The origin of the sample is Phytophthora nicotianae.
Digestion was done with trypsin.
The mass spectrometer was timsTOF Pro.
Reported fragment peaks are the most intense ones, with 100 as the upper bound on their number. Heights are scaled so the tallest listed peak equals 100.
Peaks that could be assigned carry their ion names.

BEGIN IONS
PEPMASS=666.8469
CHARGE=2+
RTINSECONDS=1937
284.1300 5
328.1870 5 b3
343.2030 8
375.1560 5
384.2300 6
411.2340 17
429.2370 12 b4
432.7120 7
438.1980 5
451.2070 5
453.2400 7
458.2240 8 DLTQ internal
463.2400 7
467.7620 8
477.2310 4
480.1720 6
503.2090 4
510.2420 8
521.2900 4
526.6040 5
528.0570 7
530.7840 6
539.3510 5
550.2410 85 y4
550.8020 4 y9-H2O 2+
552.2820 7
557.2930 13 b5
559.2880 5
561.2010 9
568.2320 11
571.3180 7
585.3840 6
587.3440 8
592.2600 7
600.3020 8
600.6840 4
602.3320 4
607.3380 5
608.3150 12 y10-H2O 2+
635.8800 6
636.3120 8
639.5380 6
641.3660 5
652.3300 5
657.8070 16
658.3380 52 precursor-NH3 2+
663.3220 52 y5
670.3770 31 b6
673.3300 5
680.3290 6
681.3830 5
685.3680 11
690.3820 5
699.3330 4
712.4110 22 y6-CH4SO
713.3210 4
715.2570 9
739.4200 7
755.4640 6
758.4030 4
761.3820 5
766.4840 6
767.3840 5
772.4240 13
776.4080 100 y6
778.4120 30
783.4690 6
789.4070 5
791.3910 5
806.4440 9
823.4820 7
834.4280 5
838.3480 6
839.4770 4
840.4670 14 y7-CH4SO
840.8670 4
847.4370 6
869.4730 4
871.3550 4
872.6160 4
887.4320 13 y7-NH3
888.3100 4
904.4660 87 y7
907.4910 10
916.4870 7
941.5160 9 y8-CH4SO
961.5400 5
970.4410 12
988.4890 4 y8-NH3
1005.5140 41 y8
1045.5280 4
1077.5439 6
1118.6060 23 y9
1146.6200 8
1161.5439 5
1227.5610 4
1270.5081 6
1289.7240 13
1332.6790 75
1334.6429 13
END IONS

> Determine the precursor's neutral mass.
By the relation M = (m/z − 1.00728) × 2, M is 1331.679 Da.

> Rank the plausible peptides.
VDLTQLLNNM[+15.9949]R, probability 0.99

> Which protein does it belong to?
Keratin, type I cytoskeletal 10 (KRT10, P13645, Homo sapiens), residues 312 to 322.